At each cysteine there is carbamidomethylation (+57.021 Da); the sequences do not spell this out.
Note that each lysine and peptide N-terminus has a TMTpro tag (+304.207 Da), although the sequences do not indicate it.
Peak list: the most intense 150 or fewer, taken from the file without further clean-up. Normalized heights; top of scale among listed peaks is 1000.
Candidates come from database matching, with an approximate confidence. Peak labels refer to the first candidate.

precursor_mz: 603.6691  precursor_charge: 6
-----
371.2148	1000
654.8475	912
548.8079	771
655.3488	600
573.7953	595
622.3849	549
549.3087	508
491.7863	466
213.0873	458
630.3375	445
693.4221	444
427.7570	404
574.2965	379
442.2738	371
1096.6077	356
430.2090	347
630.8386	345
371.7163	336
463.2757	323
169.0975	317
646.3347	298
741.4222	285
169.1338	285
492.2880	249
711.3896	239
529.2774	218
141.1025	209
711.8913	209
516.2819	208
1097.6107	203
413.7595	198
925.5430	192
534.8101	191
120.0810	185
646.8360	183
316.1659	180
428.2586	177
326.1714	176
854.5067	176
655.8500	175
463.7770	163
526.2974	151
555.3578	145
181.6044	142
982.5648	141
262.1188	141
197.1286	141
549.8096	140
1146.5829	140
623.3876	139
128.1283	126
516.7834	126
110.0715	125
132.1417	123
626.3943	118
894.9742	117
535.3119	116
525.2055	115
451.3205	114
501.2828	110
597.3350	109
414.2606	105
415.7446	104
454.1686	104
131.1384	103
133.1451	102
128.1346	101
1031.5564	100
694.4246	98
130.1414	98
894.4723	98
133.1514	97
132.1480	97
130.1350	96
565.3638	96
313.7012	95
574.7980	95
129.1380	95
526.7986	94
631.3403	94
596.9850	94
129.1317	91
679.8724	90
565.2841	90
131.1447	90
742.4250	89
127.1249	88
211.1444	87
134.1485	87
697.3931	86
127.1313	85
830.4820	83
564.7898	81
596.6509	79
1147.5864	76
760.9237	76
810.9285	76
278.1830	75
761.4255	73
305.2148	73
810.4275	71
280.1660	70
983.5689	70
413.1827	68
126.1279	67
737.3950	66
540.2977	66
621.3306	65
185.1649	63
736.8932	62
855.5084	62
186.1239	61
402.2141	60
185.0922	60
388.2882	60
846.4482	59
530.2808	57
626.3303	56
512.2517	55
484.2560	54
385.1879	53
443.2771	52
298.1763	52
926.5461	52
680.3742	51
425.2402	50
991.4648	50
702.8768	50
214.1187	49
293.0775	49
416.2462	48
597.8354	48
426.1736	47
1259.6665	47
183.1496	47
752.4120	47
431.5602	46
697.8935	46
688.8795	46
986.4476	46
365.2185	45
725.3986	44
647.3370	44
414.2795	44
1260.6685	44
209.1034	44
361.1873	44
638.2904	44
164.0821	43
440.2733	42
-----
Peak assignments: 451.3205 y1 +K | 565.3638 y2 +N | 622.3849 y3 +G | 693.4221 y4 +A | 830.4820 y5 +H | 415.7446 y5++ | 1031.5564 y8 +GGS | 516.2819 y8++ | 1146.5829 y9 +N(deam) | 573.7953 y9++ | 1259.6665 y10 +I | 630.3375 y10++ | 679.8724 y11++ +V | 736.8932 y12++ +N | 810.4275 y13++ +F | 894.4723 y15++ +PA | 596.6509 y15+++ | 442.2738 b1 +H | 555.3578 b2 +I | 278.1830 b2++ | 626.3943 b3 +A | 313.7012 b3++ | 741.4222 b4 +D | 371.2148 b4++ | 854.5067 b5 +L | 427.7570 b5++ | 925.5430 b6 +A | 463.2757 b6++ | 982.5648 b7 +G | 491.7863 b7++ | 1096.6077 b8 +N | 548.8079 b8++ | 597.3350 b9++ +P | 654.8475 b10++ +D | 711.3896 b11++ +L | 760.9237 b12++ +V | 564.7898 y9-H2O++ | 565.2841 y9-NH3++ | 621.3306 y10-H2O++ | 540.2977 b8-NH3++ | 646.3347 b10-NH3++ | 702.8768 b11-NH3++ | 752.4120 b12-NH3++ | 414.2795 a1 | 141.1025 PA-CO internal | 169.0975 PA internal | 169.1338 PV-CO internal | 183.1496 LP-CO internal | 185.0922 PD-CO internal | 186.1239 NV-CO internal | 197.1286 PV internal | 209.1034 HA internal | 211.1444 LP internal | 213.0873 PD internal | 214.1187 NV internal | 262.1188 FN internal | 316.1659 PAF internal | 326.1714 PDL internal | 361.1873 FNV internal | 365.2185 PVPA internal | 425.2402 PDLV internal | 430.2090 PAFN internal | 529.2774 PAFNV internal | 626.3303 PVPAFN internal | 110.0715 imm. H | 120.0810 imm. F | 305.2148 cleaved tag | 126.1279 tag reporter | 127.1249 tag reporter | 127.1313 tag reporter | 128.1283 tag reporter | 128.1346 tag reporter | 129.1317 tag reporter | 129.1380 tag reporter | 130.1350 tag reporter | 130.1414 tag reporter | 131.1384 tag reporter | 131.1447 tag reporter | 132.1417 tag reporter | 132.1480 tag reporter | 133.1451 tag reporter | 133.1514 tag reporter | 134.1485 tag reporter | 371.7163 b4++ isotope | 416.2462 y5++ isotope | 428.2586 b5++ isotope | 443.2771 b1 isotope | 463.7770 b6++ isotope | 492.2880 b7++ isotope | 516.7834 y8++ isotope | 530.2808 PAFNV internal isotope | 549.3087 b8++ isotope | 549.8096 b8++ 2nd isotope | 574.2965 y9++ isotope | 574.7980 y9++ 2nd isotope | 596.9850 y15+++ isotope | 597.8354 b9++ isotope | 623.3876 y3 isotope | 630.8386 y10++ isotope | 631.3403 y10++ 2nd isotope | 646.8360 b10-NH3++ isotope | 647.3370 b10-NH3++ 2nd isotope | 655.3488 b10++ isotope | 655.8500 b10++ 2nd isotope | 680.3742 y11++ isotope | 694.4246 y4 isotope | 711.8913 b11++ isotope | 737.3950 y12++ isotope | 742.4250 b4 isotope | 761.4255 b12++ isotope | 810.9285 y13++ isotope | 855.5084 b5 isotope | 894.9742 y15++ isotope | 926.5461 b6 isotope | 983.5689 b7 isotope | 1097.6107 b8 isotope | 1147.5864 y9 isotope | 1260.6685 y10 isotope
Likeliest peptide: HIADLAGNPDLVLPVPAFNVIN(deam)GGSHAGNK
Match confidence: 99%
Modifications: deamidation on N22
Formula: C150[13C]14H260N40[15N]4O47
Calculated mass: 3615.9659 Da
Mass error: +1.4 ppm
Matched intensity: 89%
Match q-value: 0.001
Organism: Mus musculus
Measured neutral mass: 3615.971 Da
Stretches of unproven order: L13-V15, P16-A17, G23-S25

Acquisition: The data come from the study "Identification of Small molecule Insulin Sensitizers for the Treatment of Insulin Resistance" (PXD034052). In terms of species, the sample is from Mus musculus. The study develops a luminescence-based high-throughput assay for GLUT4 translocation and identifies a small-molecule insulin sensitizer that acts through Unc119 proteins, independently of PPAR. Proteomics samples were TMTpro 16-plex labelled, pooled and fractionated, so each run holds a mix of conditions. Sample conditions: multiplex: pooled TMTpro-16plex channels of mixed experimental conditions. The proteins were cleaved with trypsin. How were the spectra acquired? On Orbitrap Eclipse, using HCD.